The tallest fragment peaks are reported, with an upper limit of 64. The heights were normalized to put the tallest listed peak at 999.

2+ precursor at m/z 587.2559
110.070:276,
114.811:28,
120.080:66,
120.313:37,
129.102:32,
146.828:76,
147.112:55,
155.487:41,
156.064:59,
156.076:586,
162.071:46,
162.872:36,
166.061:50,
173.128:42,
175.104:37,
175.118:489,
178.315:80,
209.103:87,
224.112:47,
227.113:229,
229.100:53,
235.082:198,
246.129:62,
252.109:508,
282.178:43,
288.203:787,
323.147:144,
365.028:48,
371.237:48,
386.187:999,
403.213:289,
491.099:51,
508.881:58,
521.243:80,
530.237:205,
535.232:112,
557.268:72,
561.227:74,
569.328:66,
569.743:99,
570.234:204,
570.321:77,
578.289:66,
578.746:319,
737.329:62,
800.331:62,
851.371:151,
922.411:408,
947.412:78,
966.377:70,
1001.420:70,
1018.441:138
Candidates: {"NHANSEFFAH": "99%"}
PTMs: none
Molecular formula: C52H68N16O16
Theoretical neutral mass: 1172.4999 Da
Mass error: -2.3 ppm
Intensity explained: 46%
Backbone bonds with an ion: 8 of 9
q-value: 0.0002
Observed mass: 1172.497 Da
Stretches of unproven order: S5-E6
Peaks accounted for: {"y1": 156.08, "b2": 252.11, "y8": 922.41, "prec-NH3 2+": 578.75, "Imm-H": 110.07, "y2": 227.11, "y9 2+": 530.24, "b2-NH3": 235.08, "y7": 851.37, "b3": 323.15, "b9": 1018.44, "y2-H2O": 209.10, "y4": 521.24, "b8": 947.41, "b9-NH3": 1001.42, "Imm-F": 120.08, "y6": 737.33, "b7": 800.33, "a2": 224.11}

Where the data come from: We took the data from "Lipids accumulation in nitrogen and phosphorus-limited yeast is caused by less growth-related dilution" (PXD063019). The study's record names Yarrowia lipolytica and Rhodotorula toruloides. Conditions of this sample: strain: IFO0880; material: cells; method: label-free data-dependent acquisition, Orbitrap Fusion Lumos. The proteins had been digested by trypsin. Fragmented using HCD.